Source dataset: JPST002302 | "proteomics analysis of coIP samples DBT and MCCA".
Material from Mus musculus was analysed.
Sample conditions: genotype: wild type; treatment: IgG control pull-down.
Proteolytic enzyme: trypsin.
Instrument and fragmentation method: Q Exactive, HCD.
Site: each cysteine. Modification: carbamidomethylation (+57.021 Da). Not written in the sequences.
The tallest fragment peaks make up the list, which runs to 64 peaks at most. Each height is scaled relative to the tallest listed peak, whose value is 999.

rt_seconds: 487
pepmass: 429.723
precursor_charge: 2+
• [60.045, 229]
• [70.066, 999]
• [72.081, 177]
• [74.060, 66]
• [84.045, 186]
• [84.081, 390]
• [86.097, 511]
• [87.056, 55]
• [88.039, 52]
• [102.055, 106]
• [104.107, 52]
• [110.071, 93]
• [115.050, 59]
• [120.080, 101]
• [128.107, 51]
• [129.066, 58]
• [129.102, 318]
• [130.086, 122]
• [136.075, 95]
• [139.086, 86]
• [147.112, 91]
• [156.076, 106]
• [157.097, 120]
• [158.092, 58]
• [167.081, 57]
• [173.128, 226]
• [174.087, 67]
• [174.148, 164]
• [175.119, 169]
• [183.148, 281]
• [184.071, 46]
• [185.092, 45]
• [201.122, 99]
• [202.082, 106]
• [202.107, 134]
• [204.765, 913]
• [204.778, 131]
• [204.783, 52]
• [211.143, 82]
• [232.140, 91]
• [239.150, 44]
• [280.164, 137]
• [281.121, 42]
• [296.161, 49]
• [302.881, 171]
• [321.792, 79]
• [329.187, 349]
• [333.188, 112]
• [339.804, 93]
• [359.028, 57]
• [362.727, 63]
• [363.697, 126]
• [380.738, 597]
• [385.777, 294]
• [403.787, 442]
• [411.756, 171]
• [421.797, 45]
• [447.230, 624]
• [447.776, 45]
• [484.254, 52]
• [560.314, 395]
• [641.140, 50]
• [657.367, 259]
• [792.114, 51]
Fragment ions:
ion	m/z
immonium S	60.045
immonium P	70.066
immonium T	74.060
immonium L/I	86.097
a2	87.056
b2	115.050
y1-17	158.092
a3	174.087
y1	175.119
b3-18	184.071
b3	202.082
y2	232.140
b4-18	281.121
y6^2	329.187
y3	333.188
y7-18^2	363.697
y4	447.230
y5	560.314
y6	657.367
Proposed sequence: GGSPLNTGR
Match probability: 99%
Other contenders: none
Mods: none
Source protein: Collagen alpha-3(VI) chain (Col6a3, E9PWQ3)
Species: Mus musculus
Measured neutral mass: 857.431 Da
Order not shown by the fragments: none